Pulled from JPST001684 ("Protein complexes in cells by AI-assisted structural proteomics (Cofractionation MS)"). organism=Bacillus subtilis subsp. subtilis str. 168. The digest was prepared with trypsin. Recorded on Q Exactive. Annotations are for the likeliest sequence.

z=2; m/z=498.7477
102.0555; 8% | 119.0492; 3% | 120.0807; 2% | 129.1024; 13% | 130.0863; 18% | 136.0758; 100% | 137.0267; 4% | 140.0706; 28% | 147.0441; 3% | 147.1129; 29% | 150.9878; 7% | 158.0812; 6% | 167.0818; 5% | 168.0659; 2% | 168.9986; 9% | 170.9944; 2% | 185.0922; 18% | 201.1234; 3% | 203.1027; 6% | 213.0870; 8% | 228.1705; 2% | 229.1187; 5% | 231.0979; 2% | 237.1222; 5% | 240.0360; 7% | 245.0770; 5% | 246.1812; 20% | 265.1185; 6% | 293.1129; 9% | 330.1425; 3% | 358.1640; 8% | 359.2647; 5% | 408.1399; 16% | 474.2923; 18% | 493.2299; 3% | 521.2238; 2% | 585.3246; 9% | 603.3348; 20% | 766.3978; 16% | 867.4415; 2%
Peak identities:
147.1129,y1 +K
246.1812,y2 +V
359.2647,y3 +I
474.2923,y4 +D
603.3348,y5 +E
766.3978,y6 +Y
867.4415,y7 +T
231.0979,b2 +ET
129.1024,y1-18
130.0863,y1-17
228.1705,y2-18
585.3246,y5-18
213.0870,b2-18
102.0555,a1
203.1027,a2
201.1234,internal DI-28
229.1187,internal DI
237.1222,internal TY-28
245.0770,internal ED
265.1185,internal TY
293.1129,internal YE
408.1399,internal YED
521.2238,internal YEDI
136.0758,imm. Y
Peptide: ETYEDIVK (almost certain)
PTMs: none
Error: -0.3 ppm
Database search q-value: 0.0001
Source protein: Diaminopimelate decarboxylase (lysA, P23630)
Organism: Bacillus subtilis
Neutral mass: 995.481 Da
Order not shown by the fragments: none